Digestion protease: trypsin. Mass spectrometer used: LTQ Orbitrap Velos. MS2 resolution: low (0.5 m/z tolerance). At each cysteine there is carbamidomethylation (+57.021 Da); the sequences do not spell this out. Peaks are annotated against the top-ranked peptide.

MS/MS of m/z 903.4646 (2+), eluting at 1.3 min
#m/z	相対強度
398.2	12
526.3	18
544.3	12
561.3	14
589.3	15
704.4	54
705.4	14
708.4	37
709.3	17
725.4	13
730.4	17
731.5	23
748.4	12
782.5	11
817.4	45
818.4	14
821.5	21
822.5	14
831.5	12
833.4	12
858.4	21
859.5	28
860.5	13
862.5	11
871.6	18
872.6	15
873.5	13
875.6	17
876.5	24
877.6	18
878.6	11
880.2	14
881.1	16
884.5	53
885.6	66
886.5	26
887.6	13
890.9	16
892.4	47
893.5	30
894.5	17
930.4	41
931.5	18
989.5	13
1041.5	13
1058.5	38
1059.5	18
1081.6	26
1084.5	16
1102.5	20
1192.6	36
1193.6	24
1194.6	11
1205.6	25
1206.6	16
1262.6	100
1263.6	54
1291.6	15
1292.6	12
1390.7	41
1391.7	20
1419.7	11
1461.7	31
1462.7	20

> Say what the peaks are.
398.2 -> b5-18 | 526.3 -> b6-18 | 544.3 -> b6 | 589.3 -> y5 | 704.4 -> y6 | 705.4 -> y6 13C | 730.4 -> b8-18 | 731.5 -> y13^2+ | 748.4 -> b8 | 817.4 -> y7 | 818.4 -> y7 13C | 831.5 -> y15^2+ | 858.4 -> b9-18 | 876.5 -> b9 | 930.4 -> y8 | 931.5 -> y8 13C | 989.5 -> b10 | 1041.5 -> y9-17 | 1058.5 -> y9 | 1059.5 -> y9 13C | 1084.5 -> b11-18 | 1102.5 -> b11 | 1205.6 -> y10 | 1206.6 -> y10 13C | 1262.6 -> y11 | 1263.6 -> y11 13C | 1390.7 -> y12 | 1391.7 -> y12 13C | 1461.7 -> y13 | 1462.7 -> y13 13C

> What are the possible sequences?
SGTVAQGFQLLDEAELK (prob. 99%)

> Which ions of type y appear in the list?
y5, y6, y7, y8, y9, y10, y11, y12, y13 and y15.

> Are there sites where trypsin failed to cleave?
None were missed.

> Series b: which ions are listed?
b6, b8, b9, b10 and b11.